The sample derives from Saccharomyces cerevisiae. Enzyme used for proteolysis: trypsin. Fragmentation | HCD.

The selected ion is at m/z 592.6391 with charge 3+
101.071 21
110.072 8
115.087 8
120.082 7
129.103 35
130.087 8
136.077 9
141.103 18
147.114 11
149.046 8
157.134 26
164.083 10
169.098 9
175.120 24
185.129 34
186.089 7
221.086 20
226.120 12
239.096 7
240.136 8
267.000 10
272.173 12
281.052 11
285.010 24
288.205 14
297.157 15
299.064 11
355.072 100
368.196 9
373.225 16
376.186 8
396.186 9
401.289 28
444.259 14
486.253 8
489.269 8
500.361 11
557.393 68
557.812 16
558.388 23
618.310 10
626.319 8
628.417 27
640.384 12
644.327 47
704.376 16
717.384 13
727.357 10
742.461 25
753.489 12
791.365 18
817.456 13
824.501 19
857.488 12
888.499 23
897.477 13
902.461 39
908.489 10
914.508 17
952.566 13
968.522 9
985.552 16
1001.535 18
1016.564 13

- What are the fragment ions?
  {"y1 +R": 175.120, "y2 +L": 288.205, "y3 +L": 401.289, "y4 +V": 500.361, "y6 +AG": 628.417, "y7 +N": 742.461, "y8 +D": 857.488, "y9 +G": 914.508, "y10 +A": 985.552, "b4": 486.253, "b6 +SA": 644.327, "b7 +M[+15.9949]": 791.365, "b7(2+)": 396.186, "y9-NH3": 897.477, "y10-NH3": 968.522, "b2-H2O": 240.136, "b6-H2O": 626.319}

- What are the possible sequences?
  KELDSAM[+15.9949]AGDNAGVLLR
P(correct): 0.99
Likely co-fragmented peptide: ALVGQVEINDK (2+), giving y1 147.114, b2 185.129, y3 376.186, y4 489.269, y5 618.310, y6 717.384, y8 902.461, y9 1001.535